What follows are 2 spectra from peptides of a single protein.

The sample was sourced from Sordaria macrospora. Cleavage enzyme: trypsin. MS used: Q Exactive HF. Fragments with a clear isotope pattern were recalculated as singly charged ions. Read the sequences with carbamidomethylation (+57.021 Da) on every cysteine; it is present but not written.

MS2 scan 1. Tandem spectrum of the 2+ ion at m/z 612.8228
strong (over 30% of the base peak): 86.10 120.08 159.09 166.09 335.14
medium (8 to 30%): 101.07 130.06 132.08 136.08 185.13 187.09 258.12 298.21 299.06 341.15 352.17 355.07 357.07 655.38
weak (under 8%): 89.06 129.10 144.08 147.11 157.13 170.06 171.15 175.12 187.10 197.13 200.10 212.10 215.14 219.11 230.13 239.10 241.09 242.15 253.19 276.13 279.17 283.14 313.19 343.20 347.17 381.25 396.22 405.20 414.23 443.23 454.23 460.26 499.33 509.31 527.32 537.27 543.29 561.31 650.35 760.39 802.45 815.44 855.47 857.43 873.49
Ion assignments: 159.09 is imm(W), 120.08 is imm(F), 166.09 is y1, 86.10 is imm(L/I), 352.17 is y2, 258.12 is AW internal, 185.13 is b2, 101.07 is imm(Q), 655.38 is b6, 414.23 is b4, 347.17 is QFA internal, 343.20 is QTL internal, 527.32 is b5, 313.19 is b3, 396.22 is b4-H2O, 157.13 is a2, 242.15 is LQ internal, 405.20 is y3-H2O, 197.13 is TL-H2O internal, 276.13 is QF internal, 215.14 is TL internal, 855.47 is b8-H2O, 200.10 is AQ internal, 873.49 is b8, 802.45 is b7, 219.11 is FA internal, 499.33 is a5, 230.13 is AW-CO internal, 460.26 is LQFA internal
Proposed sequence: LAQTLQFAWF
Match confidence: 99%

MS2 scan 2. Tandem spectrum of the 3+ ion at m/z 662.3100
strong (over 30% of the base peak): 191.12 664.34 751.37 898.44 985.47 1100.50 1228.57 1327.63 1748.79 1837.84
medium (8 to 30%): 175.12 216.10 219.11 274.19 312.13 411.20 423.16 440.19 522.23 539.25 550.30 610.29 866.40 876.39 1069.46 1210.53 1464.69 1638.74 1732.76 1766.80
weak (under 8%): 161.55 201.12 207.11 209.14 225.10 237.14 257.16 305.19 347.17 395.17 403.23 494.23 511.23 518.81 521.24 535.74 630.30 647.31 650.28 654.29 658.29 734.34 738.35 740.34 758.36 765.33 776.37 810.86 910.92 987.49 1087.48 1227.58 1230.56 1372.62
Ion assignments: 1748.79 is y15-H2O, 751.37 is y6, 191.12 is a2, 1228.57 is y10, 1837.84 is y16, 1100.50 is y9, 664.34 is y5, 1327.63 is y11, 898.44 is y7, 985.47 is y8, 274.19 is y2, 219.11 is b2, 1638.74 is y14, 175.12 is y1, 550.30 is y4, 1766.80 is y15, 1210.53 is y10-H2O, 312.13 is SSH internal, 1464.69 is y12, 411.20 is SSHV internal, 440.19 is QSSH internal, 216.10 is QS internal, 1069.46 is b10-H2O, 403.23 is y3, 910.92 is y16-NH3++, 237.14 is HV internal, 225.10 is SH internal, 1087.48 is b10, 347.17 is b3, 776.37 is y13++, 630.30 is a6, 257.16 is y2-NH3, 734.34 is y6-NH3, 810.86 is y14-H2O++, 658.29 is b6, 647.31 is y5-NH3, 535.74 is b10-NH3++, 740.34 is b7-NH3, 521.24 is b5, 209.14 is HV-CO internal
Proposed sequence: FAQSSHVQN(+0.98)SFSNFEVR
Match confidence: 98%

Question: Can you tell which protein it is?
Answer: Nucleoporin POM33 (SMACR_00774, A0A8S8ZVA8).

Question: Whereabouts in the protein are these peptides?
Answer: LAQTLQFAWF (18-27), FAQSSHVQNSFSNFEVR (222-238).

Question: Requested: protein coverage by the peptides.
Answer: Residue count: 27 covered of 286 total (9%).